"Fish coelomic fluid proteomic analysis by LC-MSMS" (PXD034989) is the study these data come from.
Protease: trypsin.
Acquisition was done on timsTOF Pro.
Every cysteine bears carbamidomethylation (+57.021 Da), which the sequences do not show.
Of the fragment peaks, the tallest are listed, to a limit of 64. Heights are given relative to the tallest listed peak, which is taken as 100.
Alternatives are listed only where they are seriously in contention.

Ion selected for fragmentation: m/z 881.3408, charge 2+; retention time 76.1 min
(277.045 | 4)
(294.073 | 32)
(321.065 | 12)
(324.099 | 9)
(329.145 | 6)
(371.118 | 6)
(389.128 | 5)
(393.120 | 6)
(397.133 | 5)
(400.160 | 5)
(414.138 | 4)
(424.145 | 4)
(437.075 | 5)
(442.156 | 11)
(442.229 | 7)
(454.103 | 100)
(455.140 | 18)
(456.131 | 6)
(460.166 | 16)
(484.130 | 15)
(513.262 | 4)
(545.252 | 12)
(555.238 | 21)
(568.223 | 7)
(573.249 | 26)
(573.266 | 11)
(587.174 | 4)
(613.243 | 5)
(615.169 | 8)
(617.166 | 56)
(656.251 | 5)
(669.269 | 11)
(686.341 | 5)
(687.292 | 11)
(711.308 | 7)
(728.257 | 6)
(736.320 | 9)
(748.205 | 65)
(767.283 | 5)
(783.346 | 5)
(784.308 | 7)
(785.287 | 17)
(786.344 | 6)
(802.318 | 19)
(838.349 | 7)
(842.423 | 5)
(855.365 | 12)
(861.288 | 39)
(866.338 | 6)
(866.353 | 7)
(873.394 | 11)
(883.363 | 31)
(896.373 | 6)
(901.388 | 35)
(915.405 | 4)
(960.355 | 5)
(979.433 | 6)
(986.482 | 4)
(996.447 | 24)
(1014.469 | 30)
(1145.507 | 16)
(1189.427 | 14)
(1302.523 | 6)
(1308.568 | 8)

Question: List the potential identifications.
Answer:
1) GDDTALNDVIMYCCD [very high]

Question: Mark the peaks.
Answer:
ion	m/z
y2	294.073
int CC	321.065
int YC	324.099
int NDV	329.145
b4-H2O	371.118
b4	389.128
b5-H2O	442.156
int LNDV	442.229
y3	454.103
int MYC	455.140
b5	460.166
int YCC	484.130
a6	545.252
b6-H2O	555.238
int IMYC	568.223
b6	573.249
int MYCC	615.169
y4	617.166
b7	687.292
y5	748.205
b8-H2O	784.308
b8-NH3	785.287
b8	802.318
y6	861.288
a9	873.394
b9	901.388
y7	960.355
b10	1014.469
b11	1145.507
y9	1189.427
b12	1308.568

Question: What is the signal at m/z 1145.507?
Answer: m/z: 1145.507 | Ion: b11 | Description: the first 11 residues (GDDTALNDVIM), charge 1+

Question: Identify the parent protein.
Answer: Vitelline membrane outer layer protein 1 homolog (LOC113082899, A0A6P6NM14, Carassius auratus), residues 232 to 246; it is shared, with other genes numbering 7.

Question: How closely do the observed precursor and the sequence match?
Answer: Using the theoretical m/z of 881.3419, one obtains an error of -1.2 ppm.

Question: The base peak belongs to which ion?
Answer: What appears at m/z 454.103 is y3, namely the last 3 residues (CCD), charge 1+.